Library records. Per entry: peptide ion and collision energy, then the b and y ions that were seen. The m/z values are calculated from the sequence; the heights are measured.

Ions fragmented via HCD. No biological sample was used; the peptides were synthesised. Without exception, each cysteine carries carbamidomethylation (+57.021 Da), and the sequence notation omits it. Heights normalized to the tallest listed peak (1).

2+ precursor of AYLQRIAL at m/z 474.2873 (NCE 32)
(132.102,0.57) = y1
(203.139,0.20) = y2
(235.108,0.06) = b2
(316.679,0.11) = b5(2+)
(472.324,0.34) = y4
(600.383,1.00) = y5
(632.352,0.66) = b5
(745.436,0.17) = b6
(816.473,0.17) = b7

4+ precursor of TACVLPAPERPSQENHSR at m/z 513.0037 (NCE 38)
(173.092,0.16) = b2
(175.119,0.11) = y1
(200.109,0.01) = y3(2+)
(262.151,0.04) = y2
(333.123,0.07) = b3
(399.210,0.04) = y3
(432.191,0.03) = b4
(446.217,0.12) = y11(3+)
(477.723,0.01) = y8(2+)
(502.247,0.06) = y13(3+)
(513.253,0.15) = y4
(555.774,0.08) = y9(2+)
(620.295,0.05) = y10(2+)
(642.295,0.02) = y5
(668.821,1.00) = y11(2+)
(704.340,0.39) = y12(2+)
(752.866,0.90) = y13(2+)
(809.408,0.18) = y14(2+)
(810.418,0.07) = b8
(858.942,0.02) = y15(2+)
(954.439,0.13) = y8

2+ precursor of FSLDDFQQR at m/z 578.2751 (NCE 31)
(175.119,0.26) = y1
(235.108,0.41) = b2
(303.178,0.12) = y2
(431.236,0.16) = y3
(461.225,0.07) = y7(2+)
(463.219,0.04) = b4
(693.331,0.48) = y5
(808.358,1.00) = y6
(921.442,0.67) = y7
(1008.474,0.54) = y8

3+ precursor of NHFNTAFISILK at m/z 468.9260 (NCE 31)
(147.113,0.35) = y1
(252.109,0.38) = b2
(257.114,0.03) = b4(2+)
(260.197,0.40) = y2
(307.638,0.11) = b5(2+)
(360.736,0.06) = y6(2+)
(373.281,0.11) = y3
(399.178,0.29) = b3
(460.313,0.72) = y4
(513.220,0.34) = b4
(573.397,0.47) = y5
(577.334,0.06) = y10(2+)
(614.268,0.59) = b5
(685.305,0.23) = b6
(720.465,1.00) = y6
(791.503,0.07) = y7
(832.374,0.10) = b7

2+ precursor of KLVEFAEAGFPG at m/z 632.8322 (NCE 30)
(173.092,1.00) = y2
(320.160,0.02) = y3
(341.255,0.01) = b3
(470.297,0.01) = b4
(617.366,0.02) = b5
(688.403,0.02) = b6
(817.445,0.04) = b7
(888.483,0.03) = b8
(945.504,0.15) = b9
(1092.572,0.26) = b10

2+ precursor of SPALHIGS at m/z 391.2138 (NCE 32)
(106.050,0.14) = y1
(163.071,0.20) = y2
(185.092,0.41) = b2
(253.640,0.07) = b5(2+)
(256.129,0.15) = b3
(276.155,0.10) = y3
(338.692,0.16) = b7(2+)
(347.698,1.00) = y7(2+)
(369.213,0.04) = b4
(413.214,0.49) = y4
(506.272,0.18) = b5
(526.298,0.22) = y5
(597.336,0.63) = y6
(694.388,0.13) = y7

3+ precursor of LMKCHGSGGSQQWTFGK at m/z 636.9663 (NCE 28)
(147.113,0.17) = y1
(204.134,0.44) = y2
(245.132,0.22) = b2
(351.203,0.39) = y3
(364.173,0.06) = b6(2+)
(407.689,0.11) = b7(2+)
(452.250,0.33) = y4
(508.226,0.11) = b10(2+)
(572.255,0.22) = b11(2+)
(620.291,0.11) = y12(2+)
(636.285,0.22) = b12(2+)
(638.330,0.50) = y5
(670.316,0.11) = b5
(688.821,0.11) = y13(2+)
(729.324,0.11) = b13(2+)
(766.388,0.33) = y6
(768.836,0.22) = y14(2+)
(779.848,0.11) = b14(2+)
(832.884,1.00) = y15(2+)
(853.382,0.06) = b15(2+)
(894.447,0.11) = y7
(898.404,0.56) = y16(2+)
(928.413,0.06) = b9
(981.479,0.06) = y8
(1015.445,0.06) = b10
(1038.500,0.06) = y9
(1095.522,0.11) = y10
(1182.554,0.11) = y11
(1239.575,0.11) = y12